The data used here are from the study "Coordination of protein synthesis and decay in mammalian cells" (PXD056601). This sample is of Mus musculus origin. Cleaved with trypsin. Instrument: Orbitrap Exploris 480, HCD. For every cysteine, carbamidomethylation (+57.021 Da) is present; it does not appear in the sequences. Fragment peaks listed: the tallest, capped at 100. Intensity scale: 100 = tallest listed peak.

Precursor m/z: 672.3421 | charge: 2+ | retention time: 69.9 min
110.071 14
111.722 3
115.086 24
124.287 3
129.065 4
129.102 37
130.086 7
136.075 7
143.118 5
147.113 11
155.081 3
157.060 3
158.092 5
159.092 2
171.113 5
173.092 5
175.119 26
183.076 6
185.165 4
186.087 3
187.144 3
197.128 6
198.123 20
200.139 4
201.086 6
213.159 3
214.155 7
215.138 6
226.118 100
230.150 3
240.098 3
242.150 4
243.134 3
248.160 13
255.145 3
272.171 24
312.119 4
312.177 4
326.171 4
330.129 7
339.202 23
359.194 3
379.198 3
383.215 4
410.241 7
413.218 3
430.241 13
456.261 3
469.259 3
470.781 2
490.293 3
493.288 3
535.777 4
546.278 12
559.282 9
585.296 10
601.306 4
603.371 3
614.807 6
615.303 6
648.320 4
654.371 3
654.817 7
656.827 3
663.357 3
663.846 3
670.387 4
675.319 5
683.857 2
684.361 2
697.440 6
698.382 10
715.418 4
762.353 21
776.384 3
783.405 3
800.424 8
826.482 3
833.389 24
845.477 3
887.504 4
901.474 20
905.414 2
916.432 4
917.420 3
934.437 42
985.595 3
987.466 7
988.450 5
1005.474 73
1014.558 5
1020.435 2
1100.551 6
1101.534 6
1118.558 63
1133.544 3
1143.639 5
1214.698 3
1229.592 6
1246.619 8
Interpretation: PQIATASEYAHR (99%)
Calculated mass: 1342.6630 Da
Backbone bonds with an ion: 11 of 11
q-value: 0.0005
Protein's organism: Mus musculus
Peptide ends: one end was not made by the enzyme
Order taken from the database: none
Fragment assignments: 110.071 (Imm-H); 136.075 (Imm-Y); 155.081 (int. AT-H2O); 158.092 (y1-NH3+); 173.092 (int. AT); 175.119 (y1+); 198.123 (a2+); 214.155 (int. QI-CO); 226.118 (b2+); 242.150 (int. QI); 312.177 (y2+); 339.202 (b3+); 383.215 (y3+); 410.241 (b4+); 546.278 (y4+); 614.807 (y11-H2O++); 615.303 (y11-NH3++); 675.319 (y5+); 762.353 (y6+); 833.389 (y7+); 916.432 (y8-H2O+); 934.437 (y8+); 987.466 (y9-H2O+); 988.450 (y9-NH3+); 1005.474 (y9+); 1100.551 (y10-H2O+); 1101.534 (y10-NH3+); 1118.558 (y10+); 1229.592 (y11-NH3+); 1246.619 (y11+)